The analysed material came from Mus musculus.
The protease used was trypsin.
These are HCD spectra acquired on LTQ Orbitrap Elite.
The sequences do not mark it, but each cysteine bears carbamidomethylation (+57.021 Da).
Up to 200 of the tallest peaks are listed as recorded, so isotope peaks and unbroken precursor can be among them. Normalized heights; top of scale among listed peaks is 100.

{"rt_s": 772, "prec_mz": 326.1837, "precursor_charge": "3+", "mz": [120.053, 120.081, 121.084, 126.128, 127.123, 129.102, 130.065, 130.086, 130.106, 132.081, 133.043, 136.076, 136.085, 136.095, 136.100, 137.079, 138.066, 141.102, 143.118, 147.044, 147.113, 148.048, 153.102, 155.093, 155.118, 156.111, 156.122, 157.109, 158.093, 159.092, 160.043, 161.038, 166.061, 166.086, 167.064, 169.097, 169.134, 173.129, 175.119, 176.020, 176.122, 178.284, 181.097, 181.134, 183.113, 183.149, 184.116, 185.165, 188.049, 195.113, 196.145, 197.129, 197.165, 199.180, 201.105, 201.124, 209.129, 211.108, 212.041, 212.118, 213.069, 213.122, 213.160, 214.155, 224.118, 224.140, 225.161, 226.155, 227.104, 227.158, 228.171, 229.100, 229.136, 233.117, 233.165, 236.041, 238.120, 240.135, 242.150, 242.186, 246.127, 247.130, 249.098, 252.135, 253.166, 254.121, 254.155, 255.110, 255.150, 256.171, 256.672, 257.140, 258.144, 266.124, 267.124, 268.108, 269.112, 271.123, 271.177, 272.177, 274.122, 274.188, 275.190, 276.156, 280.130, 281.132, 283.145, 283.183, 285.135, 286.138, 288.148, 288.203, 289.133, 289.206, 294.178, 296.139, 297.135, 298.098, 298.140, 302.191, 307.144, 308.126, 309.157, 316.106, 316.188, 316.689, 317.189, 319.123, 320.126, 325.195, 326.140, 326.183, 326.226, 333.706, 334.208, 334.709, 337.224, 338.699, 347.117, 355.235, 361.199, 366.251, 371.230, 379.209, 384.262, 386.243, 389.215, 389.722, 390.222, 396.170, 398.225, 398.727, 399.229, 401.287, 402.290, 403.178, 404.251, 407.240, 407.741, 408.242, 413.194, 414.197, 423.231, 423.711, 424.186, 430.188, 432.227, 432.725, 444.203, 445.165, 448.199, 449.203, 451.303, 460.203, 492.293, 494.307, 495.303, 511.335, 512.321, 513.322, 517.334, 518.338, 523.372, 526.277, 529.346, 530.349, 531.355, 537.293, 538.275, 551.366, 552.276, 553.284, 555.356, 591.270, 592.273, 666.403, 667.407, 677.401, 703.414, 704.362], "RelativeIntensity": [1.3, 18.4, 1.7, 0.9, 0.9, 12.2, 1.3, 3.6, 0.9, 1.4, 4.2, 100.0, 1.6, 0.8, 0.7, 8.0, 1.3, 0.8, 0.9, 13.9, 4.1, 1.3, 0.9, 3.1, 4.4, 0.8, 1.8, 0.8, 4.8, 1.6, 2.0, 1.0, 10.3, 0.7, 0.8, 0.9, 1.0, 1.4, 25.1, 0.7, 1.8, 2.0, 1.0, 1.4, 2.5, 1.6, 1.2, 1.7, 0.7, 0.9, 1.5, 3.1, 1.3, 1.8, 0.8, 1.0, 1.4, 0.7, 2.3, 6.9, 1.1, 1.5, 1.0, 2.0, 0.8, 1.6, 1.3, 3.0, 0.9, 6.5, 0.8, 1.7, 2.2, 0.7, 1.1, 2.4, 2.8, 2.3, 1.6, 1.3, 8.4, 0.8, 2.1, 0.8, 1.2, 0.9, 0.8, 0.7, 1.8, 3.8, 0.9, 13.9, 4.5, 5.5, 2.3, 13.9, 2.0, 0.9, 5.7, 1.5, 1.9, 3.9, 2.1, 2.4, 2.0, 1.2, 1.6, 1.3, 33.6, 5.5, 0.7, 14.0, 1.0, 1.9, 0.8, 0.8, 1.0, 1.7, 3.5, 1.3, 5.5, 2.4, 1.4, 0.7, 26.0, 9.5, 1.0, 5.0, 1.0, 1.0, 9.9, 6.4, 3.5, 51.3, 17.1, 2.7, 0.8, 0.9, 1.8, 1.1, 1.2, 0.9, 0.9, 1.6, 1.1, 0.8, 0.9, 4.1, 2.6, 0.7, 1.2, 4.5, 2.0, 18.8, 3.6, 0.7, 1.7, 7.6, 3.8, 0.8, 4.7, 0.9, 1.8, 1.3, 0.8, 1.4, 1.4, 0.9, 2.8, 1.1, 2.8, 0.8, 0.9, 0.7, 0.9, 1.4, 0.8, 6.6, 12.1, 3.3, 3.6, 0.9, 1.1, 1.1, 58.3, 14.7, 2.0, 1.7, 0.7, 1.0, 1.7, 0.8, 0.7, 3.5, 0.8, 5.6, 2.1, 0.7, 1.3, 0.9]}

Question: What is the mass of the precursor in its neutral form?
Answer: 975.529 Da, from (m/z − 1.00728) × 3.

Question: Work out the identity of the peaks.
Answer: 120.081 Imm-F, 121.084 Imm-F M+1, 136.076 Imm-Y, 157.109 y1-H2O, 158.093 y1-NH3, 175.119 y1, 176.122 y1 M+1, 214.155 int QL-CO, 242.150 int QL, 257.140 int FH-CO, 258.144 int FH-CO M+1, 266.124 int HQ, 271.177 y2-NH3, 283.145 a2, 285.135 int FH, 286.138 int FH M+1, 288.203 y2, 289.206 y2 M+1, 326.183 prec³⁺, 333.706 y5²⁺, 334.208 y5²⁺ M+1, 334.709 y5²⁺ M+2, 355.235 int QLL, 379.209 int HQL, 384.262 y3-NH3, 398.727 y6-NH3²⁺, 399.229 y6-NH3²⁺ M+1, 401.287 y3, 402.290 y3 M+1, 407.240 y6²⁺, 407.741 y6²⁺ M+1, 408.242 y6²⁺ M+2, 413.194 int FHQ, 414.197 int FHQ M+1, 430.188 b3-H2O, 448.199 b3, 449.203 b3 M+1, 492.293 int HQLL, 511.335 y4-H2O, 512.321 y4-NH3, 513.322 y4-NH3 M+1, 526.277 int FHQL, 529.346 y4, 530.349 y4 M+1, 531.355 y4 M+2, 666.403 y5, 667.407 y5 M+1

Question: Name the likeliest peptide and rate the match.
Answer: YFHQLLR
How sure: 99%